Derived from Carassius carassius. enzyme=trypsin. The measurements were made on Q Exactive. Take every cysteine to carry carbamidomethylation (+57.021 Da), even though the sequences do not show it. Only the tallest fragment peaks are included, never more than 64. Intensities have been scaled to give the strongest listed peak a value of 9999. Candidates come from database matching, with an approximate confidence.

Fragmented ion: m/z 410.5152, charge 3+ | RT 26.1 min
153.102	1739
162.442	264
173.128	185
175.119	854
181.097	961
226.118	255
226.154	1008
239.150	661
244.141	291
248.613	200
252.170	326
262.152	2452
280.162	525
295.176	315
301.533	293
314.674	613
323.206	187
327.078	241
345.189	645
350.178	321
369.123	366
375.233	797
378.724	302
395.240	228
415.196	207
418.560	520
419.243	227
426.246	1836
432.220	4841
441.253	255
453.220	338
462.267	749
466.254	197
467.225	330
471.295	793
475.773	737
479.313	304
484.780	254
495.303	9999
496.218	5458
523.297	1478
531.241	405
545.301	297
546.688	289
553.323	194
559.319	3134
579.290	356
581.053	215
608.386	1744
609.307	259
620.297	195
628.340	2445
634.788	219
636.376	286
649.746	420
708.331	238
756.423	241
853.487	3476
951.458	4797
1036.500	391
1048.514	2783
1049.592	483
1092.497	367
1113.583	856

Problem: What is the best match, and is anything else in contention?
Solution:
* T[Phospho]PPKS[Phospho]PSSLR [0.98]

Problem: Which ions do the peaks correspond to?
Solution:
y1: 175.119
b2-H3PO4: 181.097
y5++: 280.162
y6-H3PO4++: 314.674
int PPK: 323.206
y9+++: 350.178
y3: 375.233
y7-H3PO4++: 378.724
y4: 462.267
y8-H2O++: 467.225
y9-H3PO4++: 475.773
y5: 559.319
y6-H3PO4: 628.340
y7-H3PO4: 756.423
y8-H3PO4: 853.487
y8: 951.458
y9: 1048.514